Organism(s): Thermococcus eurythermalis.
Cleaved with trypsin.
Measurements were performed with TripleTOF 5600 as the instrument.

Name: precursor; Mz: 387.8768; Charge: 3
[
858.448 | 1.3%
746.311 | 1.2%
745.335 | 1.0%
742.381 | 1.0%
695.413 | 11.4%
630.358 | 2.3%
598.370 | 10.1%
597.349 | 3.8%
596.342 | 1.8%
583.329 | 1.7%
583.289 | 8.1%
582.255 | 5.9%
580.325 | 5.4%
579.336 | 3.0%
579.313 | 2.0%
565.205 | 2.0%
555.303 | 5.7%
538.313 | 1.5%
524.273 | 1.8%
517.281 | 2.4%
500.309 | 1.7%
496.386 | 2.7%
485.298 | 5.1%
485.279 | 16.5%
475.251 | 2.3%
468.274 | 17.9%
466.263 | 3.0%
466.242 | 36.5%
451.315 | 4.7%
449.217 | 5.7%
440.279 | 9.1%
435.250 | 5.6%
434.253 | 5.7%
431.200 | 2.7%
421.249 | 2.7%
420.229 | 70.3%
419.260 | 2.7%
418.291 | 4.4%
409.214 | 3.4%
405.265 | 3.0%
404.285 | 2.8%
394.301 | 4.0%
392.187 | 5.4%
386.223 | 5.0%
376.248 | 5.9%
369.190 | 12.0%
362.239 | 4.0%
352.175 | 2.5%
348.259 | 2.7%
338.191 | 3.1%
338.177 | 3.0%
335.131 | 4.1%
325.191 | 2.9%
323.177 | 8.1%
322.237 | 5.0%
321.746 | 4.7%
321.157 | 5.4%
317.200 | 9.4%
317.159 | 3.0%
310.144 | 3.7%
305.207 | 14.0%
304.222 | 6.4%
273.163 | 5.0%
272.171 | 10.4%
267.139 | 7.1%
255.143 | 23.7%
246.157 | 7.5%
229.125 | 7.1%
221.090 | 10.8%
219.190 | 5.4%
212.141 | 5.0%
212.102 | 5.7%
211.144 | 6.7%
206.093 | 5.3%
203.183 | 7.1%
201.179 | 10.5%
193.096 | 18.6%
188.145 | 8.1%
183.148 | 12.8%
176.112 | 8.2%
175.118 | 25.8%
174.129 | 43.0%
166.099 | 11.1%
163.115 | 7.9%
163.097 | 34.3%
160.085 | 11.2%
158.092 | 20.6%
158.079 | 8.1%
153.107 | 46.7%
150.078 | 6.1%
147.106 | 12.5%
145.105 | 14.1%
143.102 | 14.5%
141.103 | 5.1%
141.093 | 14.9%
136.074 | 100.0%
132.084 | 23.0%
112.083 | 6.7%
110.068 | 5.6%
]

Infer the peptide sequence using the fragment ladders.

At charge 3+, a precursor m/z of 387.8768 gives a neutral mass of 1160.609 Da.

y ladder (C-terminus first), start = water + proton (19.018):
y1 175.118: +156.100 = R
y2 246.157: +71.039 = A
y3 409.214: +163.057 = Y
y4 466.242: +57.028 = G
y5 579.313: +113.071 = L/I
y6 742.381: +163.068 = Y
Step from the final y ion to the whole peptide (MH+): 419.23 = D with the terminal +304.21

Starting from a proton (1.007), the b series reads from the N-terminus:
b1 420.229: +419.222 = D with the terminal +304.21
b2 583.289: +163.060 = Y

Sequence matched: (itraq8)-DYLGYAR (theoretical mass 1160.613 Da). Caveat: nothing in these steps tells L from I.

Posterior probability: 99%
Annotation:
immonium Y 136.07
y(1)-NH3+ 158.09
y(1)+ 175.12
y(2)-NH3+ 229.13
y(2)+ 246.16
y(3)-NH3+ 392.19
y(3)+ 409.21
b(1)+ 420.23
y(4)-NH3+ 449.22
y(4)+ 466.24
a(2)+ 555.30
y(5)+ 579.31
b(2)+ 583.29
y(6)+ 742.38